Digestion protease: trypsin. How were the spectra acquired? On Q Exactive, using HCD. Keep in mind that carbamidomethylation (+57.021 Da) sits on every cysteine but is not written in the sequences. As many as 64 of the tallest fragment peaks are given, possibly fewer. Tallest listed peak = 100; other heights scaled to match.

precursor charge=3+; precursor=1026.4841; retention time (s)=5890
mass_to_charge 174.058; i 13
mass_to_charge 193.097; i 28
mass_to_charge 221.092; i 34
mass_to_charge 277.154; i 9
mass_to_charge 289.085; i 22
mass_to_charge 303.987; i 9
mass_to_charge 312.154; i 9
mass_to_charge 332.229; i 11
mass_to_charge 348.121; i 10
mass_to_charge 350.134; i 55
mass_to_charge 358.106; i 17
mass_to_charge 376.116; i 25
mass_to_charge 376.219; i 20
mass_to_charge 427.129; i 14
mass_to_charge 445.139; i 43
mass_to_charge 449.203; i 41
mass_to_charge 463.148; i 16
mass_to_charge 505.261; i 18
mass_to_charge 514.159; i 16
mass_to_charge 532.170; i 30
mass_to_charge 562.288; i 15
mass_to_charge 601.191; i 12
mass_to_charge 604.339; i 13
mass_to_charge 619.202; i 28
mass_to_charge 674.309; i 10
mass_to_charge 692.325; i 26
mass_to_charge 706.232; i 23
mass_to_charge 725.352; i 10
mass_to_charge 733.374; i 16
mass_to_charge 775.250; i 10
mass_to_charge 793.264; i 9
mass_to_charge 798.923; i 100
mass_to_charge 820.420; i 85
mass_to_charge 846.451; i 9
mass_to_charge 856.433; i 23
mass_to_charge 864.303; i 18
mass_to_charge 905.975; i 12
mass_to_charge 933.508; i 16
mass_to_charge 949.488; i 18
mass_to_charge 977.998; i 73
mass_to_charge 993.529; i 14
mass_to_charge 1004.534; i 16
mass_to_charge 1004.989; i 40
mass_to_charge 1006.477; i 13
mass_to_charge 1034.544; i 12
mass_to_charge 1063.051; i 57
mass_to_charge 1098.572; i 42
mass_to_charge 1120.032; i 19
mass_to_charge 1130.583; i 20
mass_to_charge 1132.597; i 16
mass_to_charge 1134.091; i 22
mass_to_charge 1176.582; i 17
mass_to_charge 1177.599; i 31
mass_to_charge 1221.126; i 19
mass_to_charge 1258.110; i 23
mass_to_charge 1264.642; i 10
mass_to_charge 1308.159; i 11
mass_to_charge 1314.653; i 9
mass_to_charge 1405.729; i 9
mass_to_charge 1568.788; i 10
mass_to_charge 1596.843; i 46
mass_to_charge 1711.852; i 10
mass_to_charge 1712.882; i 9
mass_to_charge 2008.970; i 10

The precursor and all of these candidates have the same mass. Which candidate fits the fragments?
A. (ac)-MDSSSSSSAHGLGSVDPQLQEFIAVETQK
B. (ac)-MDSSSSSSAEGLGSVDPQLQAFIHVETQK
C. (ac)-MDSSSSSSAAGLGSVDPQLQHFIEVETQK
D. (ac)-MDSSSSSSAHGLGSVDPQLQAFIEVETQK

Choice C, (ac)-MDSSSSSSAAGLGSVDPQLQHFIEVETQK. Matched b and y ions: 13 for A, 13 for B, 26 for C and 16 for D.

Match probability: 0.99
Fragment annotation: b1 (174.058) | b2 (289.085) | internal-VDP (312.154) | a3 (348.121) | b3-H2O (358.106) | b3 (376.116) | y3 (376.219) | b4-H2O (445.139) | b4 (463.148) | y4 (505.261) | b5-H2O (532.170) | y5 (604.339) | b6-H2O (619.202) | b7-H2O (706.232) | y6 (733.374) | b8-H2O (793.264) | y13^2 (798.923) | y7 (846.451) | y14^2 (856.433) | b9-H2O (864.303) | y15^2 (905.975) | y16^2 (949.488) | y17^2 (977.998) | y8 (993.529) | y18^2 (1034.544) | y19^2 (1063.051) | y20^2 (1098.572) | y9 (1130.583) | y21^2 (1134.091) | y22^2 (1177.599) | y23^2 (1221.126) | y24^2 (1264.642) | y25^2 (1308.159) | y13 (1596.843) | y14 (1711.852)